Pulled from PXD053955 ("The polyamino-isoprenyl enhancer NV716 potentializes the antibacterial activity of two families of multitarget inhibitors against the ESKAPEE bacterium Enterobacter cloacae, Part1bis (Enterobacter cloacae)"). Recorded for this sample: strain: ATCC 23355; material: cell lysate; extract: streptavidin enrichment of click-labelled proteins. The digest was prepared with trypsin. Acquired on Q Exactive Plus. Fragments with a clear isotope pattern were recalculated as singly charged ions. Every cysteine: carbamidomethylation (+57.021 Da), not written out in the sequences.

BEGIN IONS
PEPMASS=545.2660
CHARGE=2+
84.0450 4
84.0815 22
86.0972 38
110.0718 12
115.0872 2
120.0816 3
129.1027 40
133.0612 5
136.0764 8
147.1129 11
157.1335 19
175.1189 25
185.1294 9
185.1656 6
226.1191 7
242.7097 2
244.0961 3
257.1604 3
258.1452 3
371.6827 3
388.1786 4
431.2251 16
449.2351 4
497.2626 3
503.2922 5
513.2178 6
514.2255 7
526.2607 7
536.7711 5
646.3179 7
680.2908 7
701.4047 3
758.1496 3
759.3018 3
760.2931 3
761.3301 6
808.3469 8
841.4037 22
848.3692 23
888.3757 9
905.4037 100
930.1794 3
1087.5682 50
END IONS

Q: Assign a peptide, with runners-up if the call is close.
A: LAPQEM(+15.99)EQK
Estimated confidence: 0.98

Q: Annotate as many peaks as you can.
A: immonium E-H2O (84.0450); immonium K-NH3 (84.0815); immonium L/I (86.0972); y1-H2O (129.1027); y1 (147.1129); a2 (157.1335); b2 (185.1294); y2-H2O (257.1604); y2-NH3 (258.1452); y5 (680.2908); int(PQEM(+15.99)EQ) (759.3018); y6 (808.3469); y7-CH4SO (841.4037); y7-NH3 (888.3757); y7 (905.4037)

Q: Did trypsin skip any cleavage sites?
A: The peptide contains none.

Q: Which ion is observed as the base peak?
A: The peak at m/z 905.4037 belongs to y7, i.e. the last 7 residues (PQEMEQK), charge 1+.

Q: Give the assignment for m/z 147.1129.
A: At m/z 147.1129: y1, corresponding to the last residue (K), charge 1+.

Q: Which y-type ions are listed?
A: y1, y5, y6 and y7.